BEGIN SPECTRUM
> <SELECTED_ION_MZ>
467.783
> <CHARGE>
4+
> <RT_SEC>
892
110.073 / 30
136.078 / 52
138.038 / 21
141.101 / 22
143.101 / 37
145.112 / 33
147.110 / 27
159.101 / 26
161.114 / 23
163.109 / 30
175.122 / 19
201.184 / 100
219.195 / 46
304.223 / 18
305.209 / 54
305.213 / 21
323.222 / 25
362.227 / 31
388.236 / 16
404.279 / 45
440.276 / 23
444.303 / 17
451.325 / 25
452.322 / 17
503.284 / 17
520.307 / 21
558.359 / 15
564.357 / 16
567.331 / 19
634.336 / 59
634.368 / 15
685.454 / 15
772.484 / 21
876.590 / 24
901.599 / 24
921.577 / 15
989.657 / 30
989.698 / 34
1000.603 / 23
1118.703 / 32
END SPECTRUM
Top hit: [iTRAQ8plex]-VYADVNVVRPK[iTRAQ8plex] (strong)
Calculated monoisotopic mass: 1867.1141 Da
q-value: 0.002
Measured neutral mass: 1867.103 Da
Fragment annotation:
136.078  imm. Y
305.213  tag ion
404.279  b(1)
451.325  y(1)
558.359  y(7)++

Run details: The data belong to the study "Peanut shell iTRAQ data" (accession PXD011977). The analysed material came from Arachis hypogaea. Experimental condition: run type: fraction series; material: shell; extract: high-pH reversed-phase peptide fraction; itraq channels: mixed treatment conditions. Digestion: trypsin. The instrument used was TripleTOF 5600.